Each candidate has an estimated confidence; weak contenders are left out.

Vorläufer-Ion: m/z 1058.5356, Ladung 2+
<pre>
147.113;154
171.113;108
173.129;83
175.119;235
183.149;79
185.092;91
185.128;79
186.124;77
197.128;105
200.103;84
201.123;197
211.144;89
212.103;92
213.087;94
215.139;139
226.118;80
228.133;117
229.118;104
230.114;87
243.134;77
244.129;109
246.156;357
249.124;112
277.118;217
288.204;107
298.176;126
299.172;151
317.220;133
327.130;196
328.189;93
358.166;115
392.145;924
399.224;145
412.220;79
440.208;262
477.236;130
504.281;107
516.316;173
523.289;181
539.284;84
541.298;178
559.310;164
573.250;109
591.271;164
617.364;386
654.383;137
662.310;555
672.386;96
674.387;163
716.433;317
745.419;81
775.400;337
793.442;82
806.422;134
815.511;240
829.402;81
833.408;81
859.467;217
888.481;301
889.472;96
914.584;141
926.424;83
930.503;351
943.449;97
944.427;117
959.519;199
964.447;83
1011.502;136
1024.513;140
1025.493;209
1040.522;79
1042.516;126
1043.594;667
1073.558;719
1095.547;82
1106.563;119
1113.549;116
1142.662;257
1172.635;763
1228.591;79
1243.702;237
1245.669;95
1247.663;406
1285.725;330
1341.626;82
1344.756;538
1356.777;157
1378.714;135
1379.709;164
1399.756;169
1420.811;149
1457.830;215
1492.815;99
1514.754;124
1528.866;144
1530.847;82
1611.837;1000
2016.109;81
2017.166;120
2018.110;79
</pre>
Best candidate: FEDLPDNLVNALIATEDAR
Confidence: secure, 99%
Mods: none
Theoretical neutral mass: 2115.0484 Da
Mass error: +3.9 ppm
Intensity explained: 39%
Bond coverage: 14 of 18
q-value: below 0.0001
Order not fixed by the main ion series: F1-E2, P5-D6, T15-D17
Peak identities:
y1 175.12
y2 246.16
a2 249.12
b2 277.12
internal-NAL 299.17
internal-PDN 327.13
b3 392.15
internal-PDNLV 539.28
y5 591.27
y6 662.31
y7 775.40
y15^2 806.42
y8 888.48
b8-H2O 926.42
b8 944.43
y9 959.52
b9-H2O 1025.49
y10 1073.56
y11 1172.64
b11 1228.59
y12 1285.73
y13 1399.76
y15 1611.84

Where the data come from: The origin of the sample is Maribacter sp. MAR_2009_72. Recorded for this sample: strain: MAR_2009_72 (DSM 29384); material: cells; medium: HaHa_100V with 0.3 g/L casamino acids; treatment: galactose; dose: 2 g/L; time: harvest at OD600 0.25. enzyme=trypsin. Fragmentation was carried out by HCD, with Q Exactive HF as the instrument.